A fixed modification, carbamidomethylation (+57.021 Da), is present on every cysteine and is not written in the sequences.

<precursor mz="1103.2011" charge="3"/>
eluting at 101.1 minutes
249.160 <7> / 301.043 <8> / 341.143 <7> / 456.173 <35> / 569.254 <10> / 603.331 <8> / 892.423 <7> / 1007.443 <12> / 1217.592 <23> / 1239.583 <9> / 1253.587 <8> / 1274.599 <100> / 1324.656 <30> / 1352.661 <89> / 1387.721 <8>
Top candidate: IYSYGAARGENAVPNEDLIGPIDSSDEWIR (tentative)
Marked peaks: 603.33 y4, 892.42 y7, 1007.44 y8, 1217.59 y10, 1274.60 y11, 1253.59 b12, 1352.66 b13, 249.16 a2, 341.14 internal-PNE, 456.17 internal-PNED, 569.25 internal-PNEDL

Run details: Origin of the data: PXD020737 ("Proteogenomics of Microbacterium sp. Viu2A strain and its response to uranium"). This one is from Microbacterium sp. The sample: strain: Viu2A. The protein sample was treated with trypsin for digestion. What were the spectra measured on? Q Exactive HF.